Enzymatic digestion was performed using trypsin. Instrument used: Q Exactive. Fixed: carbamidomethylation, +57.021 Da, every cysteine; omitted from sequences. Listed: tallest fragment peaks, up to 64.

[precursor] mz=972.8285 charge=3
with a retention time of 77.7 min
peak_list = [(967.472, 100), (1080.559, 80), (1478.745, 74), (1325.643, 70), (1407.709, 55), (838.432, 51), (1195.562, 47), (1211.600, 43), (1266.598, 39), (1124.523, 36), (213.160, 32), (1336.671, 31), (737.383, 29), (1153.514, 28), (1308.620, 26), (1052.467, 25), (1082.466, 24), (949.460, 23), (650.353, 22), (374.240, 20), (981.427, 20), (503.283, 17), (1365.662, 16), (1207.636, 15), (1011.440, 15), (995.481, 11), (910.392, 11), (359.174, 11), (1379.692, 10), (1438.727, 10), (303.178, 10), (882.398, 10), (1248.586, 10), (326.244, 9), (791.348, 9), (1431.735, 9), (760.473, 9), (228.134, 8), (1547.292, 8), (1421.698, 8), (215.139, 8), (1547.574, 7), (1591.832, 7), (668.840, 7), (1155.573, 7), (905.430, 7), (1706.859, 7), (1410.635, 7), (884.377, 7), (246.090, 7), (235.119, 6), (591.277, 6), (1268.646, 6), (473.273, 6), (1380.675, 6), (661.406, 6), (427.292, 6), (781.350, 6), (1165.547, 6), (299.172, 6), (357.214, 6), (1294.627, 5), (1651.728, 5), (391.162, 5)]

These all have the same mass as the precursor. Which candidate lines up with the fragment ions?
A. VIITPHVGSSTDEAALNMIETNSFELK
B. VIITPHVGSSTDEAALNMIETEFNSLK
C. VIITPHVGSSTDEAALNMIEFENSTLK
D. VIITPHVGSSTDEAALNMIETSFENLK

VIITPHVGSSTDEAALNMIETSFENLK (D). Compare the matched b and y ions: 18 for A, 18 for B, 17 for C and 21 for D.

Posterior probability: 0.99
Matched peaks:
m/z 374.240: y3
m/z 503.283: y4
m/z 650.353: y5
m/z 737.383: y6
m/z 838.432: y7
m/z 967.472: y8
m/z 1080.559: y9
m/z 1211.600: y10
m/z 1325.643: y11
m/z 1438.727: y12
m/z 213.160: b2
m/z 326.244: b3
m/z 427.292: b4
m/z 661.406: b6
m/z 760.473: b7
m/z 1207.636: b12
m/z 1336.671: b13
m/z 668.840: b13(2+)
m/z 1407.709: b14
m/z 1478.745: b15
m/z 1591.832: b16
m/z 357.214: y3-17
m/z 949.460: y8-18
m/z 1308.620: y11-17
m/z 1421.698: y12-17
m/z 215.139: int. IT
m/z 228.134: int. LN
m/z 235.119: int. PH
m/z 246.090: int. NM
m/z 299.172: int. ALN
m/z 359.174: int. LNM
m/z 391.162: int. FEN